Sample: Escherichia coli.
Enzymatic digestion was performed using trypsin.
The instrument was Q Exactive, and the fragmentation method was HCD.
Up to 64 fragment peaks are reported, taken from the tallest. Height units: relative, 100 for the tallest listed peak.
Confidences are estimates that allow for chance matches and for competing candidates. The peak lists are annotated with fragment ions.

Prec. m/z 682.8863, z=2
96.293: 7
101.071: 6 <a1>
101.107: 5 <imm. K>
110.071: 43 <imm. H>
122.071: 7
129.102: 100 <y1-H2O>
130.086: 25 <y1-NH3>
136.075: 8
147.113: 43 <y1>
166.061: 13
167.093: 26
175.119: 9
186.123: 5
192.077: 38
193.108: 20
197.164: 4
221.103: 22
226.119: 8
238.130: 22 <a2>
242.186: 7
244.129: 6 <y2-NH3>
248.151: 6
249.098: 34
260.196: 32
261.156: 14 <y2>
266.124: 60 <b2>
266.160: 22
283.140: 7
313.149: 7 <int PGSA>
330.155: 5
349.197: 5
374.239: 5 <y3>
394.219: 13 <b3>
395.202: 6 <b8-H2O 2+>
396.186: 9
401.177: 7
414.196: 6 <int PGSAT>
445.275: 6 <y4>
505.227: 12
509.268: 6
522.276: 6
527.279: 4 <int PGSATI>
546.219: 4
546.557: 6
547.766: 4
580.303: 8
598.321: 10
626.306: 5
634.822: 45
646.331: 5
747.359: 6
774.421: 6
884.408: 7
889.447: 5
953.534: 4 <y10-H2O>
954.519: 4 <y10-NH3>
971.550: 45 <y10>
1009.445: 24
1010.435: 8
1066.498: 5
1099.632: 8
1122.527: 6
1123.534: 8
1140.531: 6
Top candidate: [+57.0215]-AHKPGSATIALNK [60%]; alternatively AH[+57.0215]KPGSATIALNK [10%]; alternatively something else [30%]
Localization is not certain.
Measured neutral mass: 1363.758 Da